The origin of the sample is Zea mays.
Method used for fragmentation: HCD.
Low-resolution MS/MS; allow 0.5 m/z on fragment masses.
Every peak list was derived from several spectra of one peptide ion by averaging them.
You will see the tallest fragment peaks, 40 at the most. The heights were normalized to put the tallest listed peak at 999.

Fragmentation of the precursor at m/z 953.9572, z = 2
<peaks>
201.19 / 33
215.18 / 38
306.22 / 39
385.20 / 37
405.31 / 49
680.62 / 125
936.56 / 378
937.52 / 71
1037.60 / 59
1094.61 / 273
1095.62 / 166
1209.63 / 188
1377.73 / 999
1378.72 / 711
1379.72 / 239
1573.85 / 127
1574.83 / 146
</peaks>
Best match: TMTPVPADGTTMGEIVMR
Conf.: 90%
Other possibilities: none close
Elemental formula: C79H135N21O27S3
Calculated monoisotopic mass: 1905.8998 Da
Explained intensity: 91%
Bonds covered: 7 of 17
Identified fragments:
<peaks>
201.19 / 33 <none>
215.18 / 38 <b2-H2O>
306.22 / 39 <none>
385.20 / 37 <none>
405.31 / 49 <y3>
680.62 / 125 <y13-H2O²⁺>
936.56 / 378 <y8>
937.52 / 71 <y8 iso1>
1037.60 / 59 <y9>
1094.61 / 273 <y10>
1095.62 / 166 <y10 iso1>
1209.63 / 188 <y11>
1377.73 / 999 <y13>
1378.72 / 711 <y13 iso1>
1379.72 / 239 <none>
1573.85 / 127 <y15>
1574.83 / 146 <y15 iso1>
</peaks>